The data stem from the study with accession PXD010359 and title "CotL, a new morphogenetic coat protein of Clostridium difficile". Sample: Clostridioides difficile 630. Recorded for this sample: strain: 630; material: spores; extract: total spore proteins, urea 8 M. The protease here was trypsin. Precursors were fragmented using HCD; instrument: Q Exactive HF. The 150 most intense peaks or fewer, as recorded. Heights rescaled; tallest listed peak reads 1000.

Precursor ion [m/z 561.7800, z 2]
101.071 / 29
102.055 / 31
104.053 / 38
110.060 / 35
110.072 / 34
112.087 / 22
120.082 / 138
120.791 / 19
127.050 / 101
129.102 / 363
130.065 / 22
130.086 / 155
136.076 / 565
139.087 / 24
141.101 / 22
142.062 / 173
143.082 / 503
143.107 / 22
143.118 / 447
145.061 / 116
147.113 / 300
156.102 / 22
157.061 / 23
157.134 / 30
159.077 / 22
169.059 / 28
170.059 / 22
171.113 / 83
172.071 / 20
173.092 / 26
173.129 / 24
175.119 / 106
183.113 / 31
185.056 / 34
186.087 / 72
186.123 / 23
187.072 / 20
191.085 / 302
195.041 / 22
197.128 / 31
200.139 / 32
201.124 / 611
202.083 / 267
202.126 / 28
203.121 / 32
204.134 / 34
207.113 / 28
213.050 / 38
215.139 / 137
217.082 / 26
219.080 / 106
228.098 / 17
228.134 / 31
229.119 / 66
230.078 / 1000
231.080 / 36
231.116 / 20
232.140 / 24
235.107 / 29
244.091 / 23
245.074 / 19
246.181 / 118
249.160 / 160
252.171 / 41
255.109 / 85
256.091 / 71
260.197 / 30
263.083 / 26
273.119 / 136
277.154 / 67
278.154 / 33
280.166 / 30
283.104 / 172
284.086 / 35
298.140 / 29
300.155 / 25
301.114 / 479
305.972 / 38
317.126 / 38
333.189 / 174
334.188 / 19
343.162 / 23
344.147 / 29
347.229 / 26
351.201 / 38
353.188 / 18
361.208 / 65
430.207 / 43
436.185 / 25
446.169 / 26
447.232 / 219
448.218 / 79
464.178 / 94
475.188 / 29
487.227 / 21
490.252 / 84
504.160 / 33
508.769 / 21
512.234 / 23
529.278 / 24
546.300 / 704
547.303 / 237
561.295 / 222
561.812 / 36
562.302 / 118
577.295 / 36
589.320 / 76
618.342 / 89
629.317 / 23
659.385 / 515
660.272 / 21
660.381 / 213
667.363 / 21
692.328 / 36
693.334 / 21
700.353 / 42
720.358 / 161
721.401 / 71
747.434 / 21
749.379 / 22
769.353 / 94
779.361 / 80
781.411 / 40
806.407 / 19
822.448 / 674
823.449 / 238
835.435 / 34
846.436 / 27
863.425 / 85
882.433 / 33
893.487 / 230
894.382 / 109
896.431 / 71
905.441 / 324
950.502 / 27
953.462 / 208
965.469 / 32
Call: [Carbamidomethyl]-DGAYIVNTGR
Probability: 55%
Alternative assignments: D[Carbamidomethyl]GAYIVNTGR 30%; something else 15%
Neutral mass: 1121.545 Da
Explained peaks under the best match: 112.087: R-NH3 immonium, 136.076: Y immonium, 145.061: a1+, 159.077: int. TG, 175.119: y1+, 202.083: a2+, 207.113: int. AY-CO, 230.078: b2+, 231.080: b2+ isotope, 232.140: y2+, 235.107: int. AY, 249.160: int. YI-CO, 273.119: a3+, 277.154: int. YI, 283.104: b3-H2O+, 301.114: b3+, 333.189: y3+, 430.207: y4-NH3+, 436.185: a4+, 446.169: b4-H2O+, 447.232: y4+, 464.178: b4+, 529.278: y5-NH3+, 546.300: y5+, 547.303: y5+ isotope, 659.385: y6+, 822.448: y7+, 823.449: y7+ isotope, 893.487: y8+, 950.502: y9+